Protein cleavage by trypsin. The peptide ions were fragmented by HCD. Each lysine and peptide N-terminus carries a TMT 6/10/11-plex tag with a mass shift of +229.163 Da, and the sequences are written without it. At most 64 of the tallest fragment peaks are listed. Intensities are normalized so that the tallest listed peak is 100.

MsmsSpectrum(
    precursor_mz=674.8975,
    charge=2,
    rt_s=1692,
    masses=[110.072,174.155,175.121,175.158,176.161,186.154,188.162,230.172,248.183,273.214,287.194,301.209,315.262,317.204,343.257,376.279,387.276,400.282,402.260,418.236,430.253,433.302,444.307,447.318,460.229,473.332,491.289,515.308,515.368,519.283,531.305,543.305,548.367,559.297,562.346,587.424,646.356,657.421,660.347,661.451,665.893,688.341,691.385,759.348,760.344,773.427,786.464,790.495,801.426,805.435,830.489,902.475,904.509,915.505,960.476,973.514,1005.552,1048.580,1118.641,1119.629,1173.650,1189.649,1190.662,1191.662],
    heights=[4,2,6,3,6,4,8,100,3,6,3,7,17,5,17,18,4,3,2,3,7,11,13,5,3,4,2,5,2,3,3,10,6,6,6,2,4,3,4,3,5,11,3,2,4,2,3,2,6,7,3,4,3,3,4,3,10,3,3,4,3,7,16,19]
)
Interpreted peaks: 230.172 intact tag, 376.279 y1+, 688.341 b4+, 430.253 b2+, 301.209 b1+, 273.214 a1+, 548.367 y3+, 559.297 b3+, 801.426 b5+, 447.318 y2+, 665.893 parent-H2O++, 660.347 a4+, 902.475 b6+, 531.305 a3+, 973.514 b7+, 661.451 y4+, 1048.580 y7+, 402.260 a2+, 773.427 a5+, 790.495 y5+
Top candidate: AEEELTAK, 0.99
Elemental formula: C53[13C]8H103N11[15N]2O20; Calculated monoisotopic mass: 1347.7651 Da; Precursor error: +11.3 ppm; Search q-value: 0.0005; Observed mass: 1347.780 Da; Order taken from the database: none